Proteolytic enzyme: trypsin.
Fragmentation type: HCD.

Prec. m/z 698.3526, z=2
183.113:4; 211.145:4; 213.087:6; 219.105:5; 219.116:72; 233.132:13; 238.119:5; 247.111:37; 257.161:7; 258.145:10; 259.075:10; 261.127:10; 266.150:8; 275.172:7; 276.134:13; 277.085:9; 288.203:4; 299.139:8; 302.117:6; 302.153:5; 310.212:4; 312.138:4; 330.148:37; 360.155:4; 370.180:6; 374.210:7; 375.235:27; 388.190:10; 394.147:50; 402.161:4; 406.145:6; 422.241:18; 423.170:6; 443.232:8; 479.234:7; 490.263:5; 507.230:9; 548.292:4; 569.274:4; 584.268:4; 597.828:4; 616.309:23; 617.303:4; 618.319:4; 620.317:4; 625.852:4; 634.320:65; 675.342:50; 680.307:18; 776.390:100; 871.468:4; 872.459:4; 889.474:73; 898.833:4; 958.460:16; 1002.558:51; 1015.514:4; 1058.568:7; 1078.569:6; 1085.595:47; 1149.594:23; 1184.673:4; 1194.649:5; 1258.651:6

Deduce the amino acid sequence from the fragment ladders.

The precursor's neutral mass is 1394.691 Da, given m/z 698.3526 and charge 2+.

With water plus a proton (19.018) as the starting point, the y ladder from the C-terminus reads:
y2 288.203: +269.185 = possibly L/I + R (order not shown)
y3 375.235: +87.032 = S
y4 490.263: +115.028 = D
y5 618.319: +128.056 = Q
y6 675.342: +57.023 = G
y7 776.390: +101.048 = T
y8 889.474: +113.084 = L/I
y9 1002.558: +113.084 = L/I
y10 1149.594: +147.036 = M(+15.99)
Delta mass, final y ion to intact peptide (MH+): 246.10 = possibly M(+15.99) + V (order not shown)

b ladder from the N-terminus, baseline proton = 1.007:
b2 247.111: +246.104 = possibly M(+15.99) + V (order not shown)
b3 394.147: +147.036 = M(+15.99)
b4 507.230: +113.083 = L/I
b5 620.317: +113.087 = L/I

From these steps alone: [gap 246.104]M(ox)LLTGQDS[gap 269.185]. L is written for L/I.

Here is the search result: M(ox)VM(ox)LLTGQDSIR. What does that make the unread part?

246.104 Da is M(ox)V, whose residues add up to 246.104.
269.185 Da is IR, whose residues add up to 269.185.
Total: 1394.690 Da calculated, 1394.691 Da from the precursor.

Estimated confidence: almost certain
Fragment ions:
- b2-CH4SO, 183.113
- a2, 219.116
- internal M(ox)L-CO, 233.132
- b2, 247.111
- internal M(ox)L, 261.127
- y2, 288.203
- b3-CH4SO, 330.148
- internal M(ox)LL, 374.210
- y3, 375.235
- b3, 394.147
- internal TGQD, 402.161
- b4-CH4SO, 443.232
- a4, 479.234
- y4, 490.263
- b4, 507.230
- y5, 618.319
- b5, 620.317
- y6, 675.342
- y7, 776.390
- y8-H2O, 871.468
- y8, 889.474
- y9, 1002.558
- y10-CH4SO, 1085.595
- y10, 1149.594